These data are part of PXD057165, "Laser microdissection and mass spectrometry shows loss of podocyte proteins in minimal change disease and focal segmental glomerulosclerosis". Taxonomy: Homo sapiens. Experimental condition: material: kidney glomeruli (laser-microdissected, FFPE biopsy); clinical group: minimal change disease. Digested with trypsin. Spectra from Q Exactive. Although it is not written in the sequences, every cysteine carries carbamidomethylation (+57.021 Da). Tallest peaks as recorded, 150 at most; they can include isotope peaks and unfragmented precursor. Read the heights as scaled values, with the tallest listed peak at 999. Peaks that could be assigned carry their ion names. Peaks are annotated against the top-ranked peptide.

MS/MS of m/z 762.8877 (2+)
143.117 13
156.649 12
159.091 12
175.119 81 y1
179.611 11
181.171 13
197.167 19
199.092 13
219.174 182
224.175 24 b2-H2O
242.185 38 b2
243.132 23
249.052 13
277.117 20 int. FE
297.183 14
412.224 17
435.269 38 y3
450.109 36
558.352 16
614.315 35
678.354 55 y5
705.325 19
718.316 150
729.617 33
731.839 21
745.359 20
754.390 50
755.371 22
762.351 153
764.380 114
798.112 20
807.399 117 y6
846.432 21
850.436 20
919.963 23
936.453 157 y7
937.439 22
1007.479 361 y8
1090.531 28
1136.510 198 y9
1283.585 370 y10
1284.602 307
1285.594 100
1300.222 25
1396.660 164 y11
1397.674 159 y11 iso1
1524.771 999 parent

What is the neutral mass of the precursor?
The m/z less the proton mass (1.00728), all multiplied by 2, is 1523.761 Da.

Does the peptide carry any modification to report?
Negative.

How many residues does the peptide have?
Number of residues: 12.

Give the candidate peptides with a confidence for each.
1. KLFEAEEQDLFR (99%)